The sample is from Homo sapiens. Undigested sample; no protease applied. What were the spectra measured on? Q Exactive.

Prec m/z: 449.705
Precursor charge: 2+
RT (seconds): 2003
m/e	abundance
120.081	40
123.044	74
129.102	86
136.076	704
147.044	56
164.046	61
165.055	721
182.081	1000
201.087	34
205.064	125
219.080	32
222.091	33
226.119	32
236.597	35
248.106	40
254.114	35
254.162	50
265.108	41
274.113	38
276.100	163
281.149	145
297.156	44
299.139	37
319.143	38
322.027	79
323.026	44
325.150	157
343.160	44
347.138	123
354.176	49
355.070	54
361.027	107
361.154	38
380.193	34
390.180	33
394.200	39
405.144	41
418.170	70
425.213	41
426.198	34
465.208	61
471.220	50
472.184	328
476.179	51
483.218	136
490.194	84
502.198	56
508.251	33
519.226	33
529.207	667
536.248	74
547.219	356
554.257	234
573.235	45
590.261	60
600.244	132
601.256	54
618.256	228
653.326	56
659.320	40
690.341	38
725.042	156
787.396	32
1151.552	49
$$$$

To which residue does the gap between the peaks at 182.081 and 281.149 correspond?
Between the peaks lies a gap of 99.068, matching valine (V), for which the residue mass is 99.068.

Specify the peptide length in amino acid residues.
Peptide length = 9 residues.

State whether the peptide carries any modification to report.
Yes. To be listed: oxidation on M5.

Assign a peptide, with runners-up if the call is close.
EAAAM(ox)GAVY
Posterior probability: 99%
Alternative assignments: none

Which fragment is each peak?
y1	182.081
imm. Y	136.076
b6-H2O	529.207
b6	547.219
b5-H2O	472.184
b7-CH4SO	554.257
b7	618.256
int. AM(ox)G	276.100
b4-H2O	325.150
y2	281.149
b6-CH4SO	483.218
b7-H2O	600.244
int. M(ox)G	205.064
int. AAM(ox)G	347.138
b5	490.194
a7	590.261
b8-CH4SO	653.326
b4	343.160
int. AAAM(ox)	361.154
b3-H2O	254.114
b5-CH4SO	426.198
b2	201.087
a6	519.226
int. AM(ox)	219.080

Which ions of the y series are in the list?
y1 and y2.

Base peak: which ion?
Ion y1 is the peak at m/z 182.081: the last residue (Y), charge 1+.

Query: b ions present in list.
b2, b4, b5, b6 and b7.

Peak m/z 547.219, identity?
m/z 547.219 corresponds to b6, i.e. the first 6 residues (EAAAMG), charge 1+.